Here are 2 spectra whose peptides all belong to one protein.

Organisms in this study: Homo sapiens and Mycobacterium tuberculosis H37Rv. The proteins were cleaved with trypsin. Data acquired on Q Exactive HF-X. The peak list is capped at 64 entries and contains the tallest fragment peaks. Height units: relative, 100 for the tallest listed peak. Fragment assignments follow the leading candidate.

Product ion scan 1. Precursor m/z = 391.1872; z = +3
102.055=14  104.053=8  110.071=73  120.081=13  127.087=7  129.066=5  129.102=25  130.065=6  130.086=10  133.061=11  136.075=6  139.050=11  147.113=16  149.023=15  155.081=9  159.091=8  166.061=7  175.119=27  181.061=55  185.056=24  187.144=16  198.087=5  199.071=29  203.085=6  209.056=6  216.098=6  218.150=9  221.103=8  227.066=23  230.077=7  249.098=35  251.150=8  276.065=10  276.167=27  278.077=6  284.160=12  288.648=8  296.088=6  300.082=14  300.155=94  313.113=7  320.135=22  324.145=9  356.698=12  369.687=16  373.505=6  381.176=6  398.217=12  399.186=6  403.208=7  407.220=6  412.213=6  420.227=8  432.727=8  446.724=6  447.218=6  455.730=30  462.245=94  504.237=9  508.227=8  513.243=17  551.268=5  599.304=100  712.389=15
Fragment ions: 102.055 = a1; 110.071 = imm. H; 159.091 = imm. W; 175.119 = y1; 198.087 = NT-H2O internal; 216.098 = NT internal; 227.066 = b2-H2O; 230.077 = DN internal; 251.150 = IH internal; 276.167 = y2; 300.155 = y4²⁺; 324.145 = HW internal; 356.698 = y5²⁺; 398.217 = y6-H2O²⁺; 407.220 = y6²⁺; 455.730 = y7-NH3²⁺; 462.245 = y3; 513.243 = y8-NH3²⁺; 599.304 = y4; 712.389 = y5
Matches:
1. EDNTIHWTR: 99%

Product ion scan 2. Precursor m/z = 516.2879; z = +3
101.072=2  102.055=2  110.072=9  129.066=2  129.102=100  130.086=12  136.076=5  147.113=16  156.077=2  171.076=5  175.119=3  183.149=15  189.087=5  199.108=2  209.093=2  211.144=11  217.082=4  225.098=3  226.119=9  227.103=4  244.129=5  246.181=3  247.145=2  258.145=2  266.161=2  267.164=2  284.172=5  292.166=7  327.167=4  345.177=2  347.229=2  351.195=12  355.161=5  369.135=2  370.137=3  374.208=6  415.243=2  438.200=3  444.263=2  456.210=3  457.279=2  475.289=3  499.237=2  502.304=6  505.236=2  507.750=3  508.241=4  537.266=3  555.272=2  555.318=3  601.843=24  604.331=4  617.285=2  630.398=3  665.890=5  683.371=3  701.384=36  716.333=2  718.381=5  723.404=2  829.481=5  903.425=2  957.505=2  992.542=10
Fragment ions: 101.072 = imm. Q; 102.055 = imm. E; 129.102 = y1-H2O; 130.086 = y1-NH3; 136.076 = imm. Y; 147.113 = y1; 183.149 = PI-CO internal; 189.087 = a2; 199.108 = PE-CO internal; 209.093 = PE-H2O internal; 211.144 = PI internal; 217.082 = b2; 227.103 = PE internal; 244.129 = DK internal; 246.181 = y2; 292.166 = YK internal; 327.167 = b3-H2O; 345.177 = b3; 347.229 = y3; 351.195 = y6²⁺; 355.161 = PEQ internal; 374.208 = PIY internal; 415.243 = y7²⁺; 444.263 = y11³⁺; 456.210 = PEQT internal; 457.279 = y4-H2O; 475.289 = y4; 502.304 = KPIY internal; 555.318 = b5; 601.843 = y10²⁺; 604.331 = y5; 665.890 = y11²⁺; 683.371 = y6-H2O; 701.384 = y6; 718.381 = b6; 723.404 = y12²⁺; 829.481 = y7; 992.542 = y8
Matches:
1. TDKPIYKPEQTVK: 99%

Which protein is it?
Alpha-2-macroglobulin (A2M, Q7SIH1, Bos taurus).